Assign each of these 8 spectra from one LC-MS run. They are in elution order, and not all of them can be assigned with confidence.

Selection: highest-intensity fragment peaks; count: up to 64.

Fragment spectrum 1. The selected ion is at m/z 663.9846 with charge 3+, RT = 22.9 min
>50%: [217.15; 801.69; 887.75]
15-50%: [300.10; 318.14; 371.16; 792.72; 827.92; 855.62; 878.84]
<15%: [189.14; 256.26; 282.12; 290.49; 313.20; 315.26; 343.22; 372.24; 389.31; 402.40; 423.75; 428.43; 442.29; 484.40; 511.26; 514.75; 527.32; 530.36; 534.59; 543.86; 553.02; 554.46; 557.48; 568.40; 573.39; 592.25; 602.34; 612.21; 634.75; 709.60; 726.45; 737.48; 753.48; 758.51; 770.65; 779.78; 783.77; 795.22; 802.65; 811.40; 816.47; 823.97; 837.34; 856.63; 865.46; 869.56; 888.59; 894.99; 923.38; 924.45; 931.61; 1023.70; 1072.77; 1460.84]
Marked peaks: y16²⁺ 801.69, y18²⁺ 887.75, b2 217.15, y8 855.62, b3-H2O 300.10, y16-H2O²⁺ 792.72, b3 318.14, b4-H2O 371.16, y17-H2O²⁺ 827.92, y17²⁺ 837.34, y7 758.51, a2 189.14, y8 iso1 856.63, y10 1023.70, y18³⁺ 592.25, b12²⁺ 568.40, b4 389.31, y3 315.26, y8²⁺ 428.43, b16²⁺ 795.22, y4 402.40, y5 530.36, b6 557.48, b15 1460.84, b10²⁺ 484.40
Proposed sequence: SETAPAETAAPAPVEKSPAK, carrying a calcium ion in place of two protons (+37.947 Da) at an undetermined site
Est. probability: 90%
Alternatives: none found

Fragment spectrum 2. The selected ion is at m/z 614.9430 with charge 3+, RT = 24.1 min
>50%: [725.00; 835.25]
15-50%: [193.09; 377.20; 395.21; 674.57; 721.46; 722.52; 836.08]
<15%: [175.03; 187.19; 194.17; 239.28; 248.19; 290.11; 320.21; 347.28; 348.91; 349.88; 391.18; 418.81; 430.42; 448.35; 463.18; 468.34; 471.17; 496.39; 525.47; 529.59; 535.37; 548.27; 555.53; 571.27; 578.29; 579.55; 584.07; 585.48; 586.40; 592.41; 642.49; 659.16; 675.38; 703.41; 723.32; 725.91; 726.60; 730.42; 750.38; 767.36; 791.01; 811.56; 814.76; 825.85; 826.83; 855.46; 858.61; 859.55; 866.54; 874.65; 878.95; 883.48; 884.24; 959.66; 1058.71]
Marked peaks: -
Proposed sequence: no confident match

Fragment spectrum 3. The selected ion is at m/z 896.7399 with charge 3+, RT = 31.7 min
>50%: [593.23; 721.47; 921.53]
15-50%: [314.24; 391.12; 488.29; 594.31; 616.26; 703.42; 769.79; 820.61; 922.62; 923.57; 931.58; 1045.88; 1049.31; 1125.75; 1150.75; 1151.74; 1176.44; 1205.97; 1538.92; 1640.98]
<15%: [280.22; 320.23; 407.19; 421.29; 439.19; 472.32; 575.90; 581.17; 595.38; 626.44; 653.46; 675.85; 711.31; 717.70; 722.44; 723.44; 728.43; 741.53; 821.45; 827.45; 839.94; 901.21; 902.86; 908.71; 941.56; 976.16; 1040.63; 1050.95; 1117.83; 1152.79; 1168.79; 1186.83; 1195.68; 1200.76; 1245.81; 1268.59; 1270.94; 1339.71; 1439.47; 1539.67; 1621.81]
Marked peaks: y5 593.23, y6 721.47, y8 921.53, y10 1150.75, y19²⁺ 1045.88, y10 iso1 1151.74, y7 or b15²⁺ 820.61, y8 iso1 922.62, y17²⁺ 931.58, y20²⁺ 1125.75, y6-H2O 703.42, y21²⁺ or b10-H2O 1176.44, b14 1538.92, y5 iso1 594.31, b7 827.45, b3-H2O 320.23, b4 439.19, y6 iso1 722.44, y12²⁺ 675.85, y2 280.22, b15-H2O 1621.81, b6 728.43, y10²⁺ 575.90, b11²⁺ 626.44, b4-H2O 421.29
Proposed sequence: SSYTC(+57.02)EVTHEGSTVTKTVKPSEC(+71.04)S
Est. probability: 70%
Alternatives: none found

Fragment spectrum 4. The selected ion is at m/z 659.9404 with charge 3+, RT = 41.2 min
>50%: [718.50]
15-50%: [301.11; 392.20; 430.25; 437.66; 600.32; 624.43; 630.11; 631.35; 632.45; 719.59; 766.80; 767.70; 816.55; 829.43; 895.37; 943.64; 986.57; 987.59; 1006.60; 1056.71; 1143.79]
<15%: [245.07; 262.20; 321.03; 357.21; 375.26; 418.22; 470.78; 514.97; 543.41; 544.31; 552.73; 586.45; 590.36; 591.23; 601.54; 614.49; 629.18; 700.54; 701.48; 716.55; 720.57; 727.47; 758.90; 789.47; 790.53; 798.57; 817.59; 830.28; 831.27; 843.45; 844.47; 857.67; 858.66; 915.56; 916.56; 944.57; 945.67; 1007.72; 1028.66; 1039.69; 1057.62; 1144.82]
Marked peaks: b12²⁺ 718.50, y3 301.11, b3 392.20, y11²⁺ 632.45, y4 430.25, y15²⁺ 829.43, y9 1006.60, y7 789.47, y5 543.41, b2 321.03, b16²⁺ 916.56, b7 843.45, y9 iso1 1007.72
Proposed sequence: C(+57.02)C(+57.02)AADDKEGC(+57.02)FVLEGPK with a sodium ion in place of a proton (+21.982 Da); the site is not settled
Est. probability: 90%
Alternatives: none found

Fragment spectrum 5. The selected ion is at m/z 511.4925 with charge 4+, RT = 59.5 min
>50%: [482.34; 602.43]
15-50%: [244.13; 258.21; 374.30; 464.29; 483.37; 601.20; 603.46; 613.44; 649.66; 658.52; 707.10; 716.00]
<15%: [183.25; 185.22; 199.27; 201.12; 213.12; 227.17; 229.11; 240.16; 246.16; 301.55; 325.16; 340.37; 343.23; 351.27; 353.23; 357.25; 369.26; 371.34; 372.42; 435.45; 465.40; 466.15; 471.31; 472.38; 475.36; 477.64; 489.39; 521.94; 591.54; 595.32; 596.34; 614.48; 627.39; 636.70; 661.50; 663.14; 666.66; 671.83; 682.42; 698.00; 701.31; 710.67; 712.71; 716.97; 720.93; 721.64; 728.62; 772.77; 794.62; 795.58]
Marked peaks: y5 602.43, b4-H2O 482.34, y13²⁺ 716.00, y12²⁺ 658.52, b5 613.44, y5 iso1 603.46, b2 258.21, b4-H2O iso1 483.37, y11²⁺ 601.20, y3 374.30, b3 371.34, y2 246.16, y6²⁺ 351.27, y3-NH3 357.25, a4 or y4-NH3 472.38, b5 iso1 614.48, y4 489.39, b2-H2O 240.16, y4-H2O 471.31, y9²⁺ 521.94, b12²⁺ 671.83
Proposed sequence: KELEIDDSASESVLDQVK plus a potassium ion in place of a proton (+37.956 Da), site not determined
Est. probability: 90%
Alternatives: none found

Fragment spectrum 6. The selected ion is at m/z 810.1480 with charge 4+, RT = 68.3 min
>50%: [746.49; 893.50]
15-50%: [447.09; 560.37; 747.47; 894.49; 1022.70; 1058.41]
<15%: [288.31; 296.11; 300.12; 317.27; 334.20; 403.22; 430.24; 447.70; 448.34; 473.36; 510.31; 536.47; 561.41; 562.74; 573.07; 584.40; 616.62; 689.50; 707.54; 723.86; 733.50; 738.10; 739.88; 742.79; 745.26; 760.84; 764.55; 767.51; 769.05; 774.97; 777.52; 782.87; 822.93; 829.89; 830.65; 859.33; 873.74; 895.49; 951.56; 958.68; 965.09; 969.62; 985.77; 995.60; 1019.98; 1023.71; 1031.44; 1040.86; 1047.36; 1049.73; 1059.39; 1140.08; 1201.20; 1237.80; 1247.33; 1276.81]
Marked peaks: y7 893.50, y6 746.49, y4 447.09, y7 iso1 894.49, y5 560.37, y8 1022.70, b18²⁺ 1058.41, y6 iso1 747.47, y8 iso1 1023.71, b26³⁺ 1031.44, b14²⁺ 873.74, b13²⁺ 829.89, y10 or b21-H2O²⁺ 1237.80, y13-H2O²⁺ 738.10, y5 iso1 561.41, y4-NH3 430.24
Proposed sequence: K(+57.02)NWIQYKEGFGHLSPTGNTEFWLGNEK
Est. probability: 10%
Alternatives: (+57.02)-KNWIQYKEGFGHLSPTGNTEFWLGNEK, probability 10%; KNWIQYK(+57.02)EGFGHLSPTGNTEFWLGNEK, probability 5%; KNWIQYKEGFGH(+57.02)LSPTGNTEFWLGNEK, probability 5%
Positional isomers that this scan does not fully resolve.

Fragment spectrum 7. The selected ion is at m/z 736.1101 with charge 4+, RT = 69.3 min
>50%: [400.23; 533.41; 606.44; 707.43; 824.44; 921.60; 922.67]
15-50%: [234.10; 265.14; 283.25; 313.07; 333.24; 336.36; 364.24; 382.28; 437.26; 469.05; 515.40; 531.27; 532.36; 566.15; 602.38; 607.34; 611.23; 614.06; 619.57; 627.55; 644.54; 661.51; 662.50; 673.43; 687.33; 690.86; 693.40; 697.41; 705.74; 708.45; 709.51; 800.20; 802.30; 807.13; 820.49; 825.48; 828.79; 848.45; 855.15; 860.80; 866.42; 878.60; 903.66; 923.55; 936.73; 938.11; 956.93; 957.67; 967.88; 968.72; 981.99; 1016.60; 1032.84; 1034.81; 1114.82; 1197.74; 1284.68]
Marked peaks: y7 824.44, y5 533.41, b11²⁺ 606.44, b4 400.23, y18²⁺ 1032.84, b7-H2O or b13-H2O²⁺ 697.41, y6 661.51, y7 iso1 825.48, b3-H2O 283.25, b4-H2O 382.28, b6 602.38, y2 234.10, y5-H2O 515.40, y15²⁺ 866.42, y22³⁺ 848.45, b8 878.60, b5 531.27, y17²⁺ 967.88, y3 333.24, a12 1284.68
Proposed sequence: GDKVMAIYEGFTVQNEANKYQLSVSK and a sodium ion in place of a proton (+21.982 Da), position not fixed by the fragments
Est. probability: 90%
Alternatives: none found

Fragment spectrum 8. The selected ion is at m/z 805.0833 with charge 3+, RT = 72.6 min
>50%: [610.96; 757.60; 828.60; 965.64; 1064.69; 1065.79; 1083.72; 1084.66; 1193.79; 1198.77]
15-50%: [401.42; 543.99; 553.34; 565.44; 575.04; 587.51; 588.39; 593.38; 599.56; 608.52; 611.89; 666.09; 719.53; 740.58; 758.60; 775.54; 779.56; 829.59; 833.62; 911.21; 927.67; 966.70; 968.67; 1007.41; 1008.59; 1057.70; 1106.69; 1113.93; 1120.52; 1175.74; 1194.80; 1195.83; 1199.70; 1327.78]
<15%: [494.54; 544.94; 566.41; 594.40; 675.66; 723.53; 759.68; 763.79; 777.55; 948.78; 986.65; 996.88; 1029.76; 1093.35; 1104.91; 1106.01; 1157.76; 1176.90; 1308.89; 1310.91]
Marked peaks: y8 828.60, y7 757.60, b11 1198.77, b10 1083.72, y10 1064.69, y9 965.64, y3 401.42, y11²⁺ 608.52, y12²⁺ 666.09, b19²⁺ 1007.41, b15³⁺ or b6-H2O 553.34, b11 iso1 1199.70, y7 iso1 758.60, b21²⁺ 1120.52, y5 587.51, y8 iso1 829.59, y9 iso1 966.70, b9 968.67, y7-NH3 740.58, y5 iso1 588.39, b12²⁺ 675.66, y13²⁺ 723.53, y17²⁺ 986.65
Proposed sequence: AVLSAEQLRDDEVHAGLGELLR with a sodium ion in place of a proton (+21.982 Da) (unlocalised)
Est. probability: 90%
Alternatives: none found

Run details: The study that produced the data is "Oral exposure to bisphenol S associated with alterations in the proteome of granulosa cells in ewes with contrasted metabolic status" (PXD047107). The sample derives from Ovis aries. Sample details: strain: Ile-de-France; material: granulosa cells from preovulatory follicles; fraction: gel band 3. Proteins were cut into peptides with trypsin. Acquisition was done on LTQ Orbitrap Velos. Fragment tolerance: 0.5 m/z.